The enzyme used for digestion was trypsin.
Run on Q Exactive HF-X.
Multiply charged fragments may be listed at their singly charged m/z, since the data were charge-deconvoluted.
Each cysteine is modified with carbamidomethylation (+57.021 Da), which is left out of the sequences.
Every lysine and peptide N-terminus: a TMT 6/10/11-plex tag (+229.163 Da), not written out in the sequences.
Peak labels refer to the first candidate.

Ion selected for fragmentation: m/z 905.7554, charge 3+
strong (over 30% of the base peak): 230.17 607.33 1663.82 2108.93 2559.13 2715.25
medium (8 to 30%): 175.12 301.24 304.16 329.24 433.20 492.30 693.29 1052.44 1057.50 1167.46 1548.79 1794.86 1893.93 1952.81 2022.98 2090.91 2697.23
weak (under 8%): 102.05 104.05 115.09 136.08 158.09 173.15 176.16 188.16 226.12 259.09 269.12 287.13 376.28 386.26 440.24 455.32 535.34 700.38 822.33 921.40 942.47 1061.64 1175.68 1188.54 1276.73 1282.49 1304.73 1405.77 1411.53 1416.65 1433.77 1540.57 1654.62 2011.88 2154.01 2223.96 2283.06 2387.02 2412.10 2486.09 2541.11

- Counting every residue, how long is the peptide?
  It contains 18 residues.

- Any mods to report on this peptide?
  No, there is none to report.

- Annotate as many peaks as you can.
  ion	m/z
y1 +R	175.12
y2 +E	304.16
y3 +E	433.20
y5 +ME	693.29
y6 +E	822.33
y7 +V	921.40
y8 +M	1052.44
y9 +D	1167.46
y10 +D	1282.49
y11 +E	1411.53
y12 +E	1540.57
y13 +N	1654.62
y14 +K	2011.88
y15 +P	2108.93
y16 +D	2223.96
y17 +Y	2387.02
b1 +V	329.24
b2 +Y	492.30
b3 +D	607.33
b5 +PK	1061.64
b6 +N	1175.68
b7 +E	1304.73
b8 +E	1433.77
b9 +D	1548.79
b10 +D	1663.82
b11 +M	1794.86
b12 +V	1893.93
b13 +E	2022.98
b14 +M	2154.01
b15 +E	2283.06
b16 +E	2412.10
y1-NH3	158.09
y2-NH3	287.13
y15-H2O	2090.91
a1	301.24
a7	1276.73
a8	1405.77
precursor	2715.25
internal-EE	259.09
internal-PK	455.32
internal-PKNEED	942.47
Imm-E	102.05
Imm-M	104.05
Imm-Y	136.08
cleaved tag	230.17

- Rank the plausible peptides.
  VYDPKNEEDDMVEMEEER (prob. 0.99)

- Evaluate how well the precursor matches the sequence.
  The m/z calculates to 905.7558, so the error is -0.5 ppm.

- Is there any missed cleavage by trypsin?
  Yes; the enzyme missed 1, after K5.